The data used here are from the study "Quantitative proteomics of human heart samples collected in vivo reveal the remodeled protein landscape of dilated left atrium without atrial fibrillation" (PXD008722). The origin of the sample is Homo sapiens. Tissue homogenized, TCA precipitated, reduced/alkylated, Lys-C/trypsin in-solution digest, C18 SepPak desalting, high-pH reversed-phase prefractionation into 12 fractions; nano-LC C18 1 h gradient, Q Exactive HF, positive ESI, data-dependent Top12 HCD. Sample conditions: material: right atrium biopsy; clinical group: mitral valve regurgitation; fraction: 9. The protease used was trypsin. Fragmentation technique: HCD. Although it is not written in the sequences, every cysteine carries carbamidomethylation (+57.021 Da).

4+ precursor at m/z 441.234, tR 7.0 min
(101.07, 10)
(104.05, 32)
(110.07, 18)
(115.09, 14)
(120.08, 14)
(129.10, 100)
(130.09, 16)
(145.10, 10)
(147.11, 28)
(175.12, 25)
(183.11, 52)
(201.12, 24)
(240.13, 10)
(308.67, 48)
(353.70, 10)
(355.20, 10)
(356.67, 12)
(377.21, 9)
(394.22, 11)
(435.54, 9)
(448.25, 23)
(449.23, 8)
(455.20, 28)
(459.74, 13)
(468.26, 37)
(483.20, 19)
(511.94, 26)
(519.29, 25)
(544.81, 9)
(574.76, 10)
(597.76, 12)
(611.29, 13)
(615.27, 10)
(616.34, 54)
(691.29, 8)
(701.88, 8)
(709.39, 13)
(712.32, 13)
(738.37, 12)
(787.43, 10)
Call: EVMGEKKESKPAATTR, probability 99%
Mods: none; Calculated mass: 1760.9091 Da; Matched intensity: 41%; Cleavages seen: 8 of 15; Protein's organism: Homo sapiens
Peak identities: 175.12 is y1, 377.21 is y3, 448.25 is y4, 519.29 is y5, 616.34 is y6, 308.67 is y6 2+, 544.81 is y10 2+, 701.88 is y13 2+, 468.26 is y13 3+, 511.94 is y14 3+, 201.12 is a2, 240.13 is internal-PAA, 104.05 is imm(M)